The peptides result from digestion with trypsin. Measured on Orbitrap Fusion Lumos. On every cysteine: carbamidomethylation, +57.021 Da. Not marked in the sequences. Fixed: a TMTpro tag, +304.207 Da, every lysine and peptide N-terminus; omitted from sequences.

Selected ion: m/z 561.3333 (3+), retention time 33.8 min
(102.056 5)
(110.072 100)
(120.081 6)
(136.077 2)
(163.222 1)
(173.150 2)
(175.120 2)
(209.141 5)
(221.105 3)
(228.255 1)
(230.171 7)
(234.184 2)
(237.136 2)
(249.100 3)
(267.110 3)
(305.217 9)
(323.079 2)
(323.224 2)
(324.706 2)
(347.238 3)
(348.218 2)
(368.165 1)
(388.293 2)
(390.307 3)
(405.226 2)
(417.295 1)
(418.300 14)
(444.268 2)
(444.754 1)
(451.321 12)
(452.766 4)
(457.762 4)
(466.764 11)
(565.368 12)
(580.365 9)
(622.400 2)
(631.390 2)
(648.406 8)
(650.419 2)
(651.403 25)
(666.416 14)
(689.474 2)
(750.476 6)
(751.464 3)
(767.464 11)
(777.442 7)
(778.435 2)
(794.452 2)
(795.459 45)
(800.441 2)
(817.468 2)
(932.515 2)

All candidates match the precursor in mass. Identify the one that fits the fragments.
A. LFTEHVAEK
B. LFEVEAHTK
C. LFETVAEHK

Choose A, LFTEHVAEK.

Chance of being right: 99%
Fragment ions: 102.056 imm(E); 110.072 imm(H); 120.081 imm(F); 209.141 int. HV-CO; 237.136 int. HV; 249.100 int. EH-H2O; 267.110 int. EH; 305.217 intact tag; 390.307 a1+; 418.300 b1+; 444.268 y5++; 451.321 y1+; 457.762 b5-H2O++; 466.764 b5++; 565.368 b2+; 580.365 y2+; 648.406 b3-H2O+; 651.403 y3+; 666.416 b3+; 750.476 y4+; 767.464 a4+; 777.442 b4-H2O+; 795.459 b4+; 932.515 b5+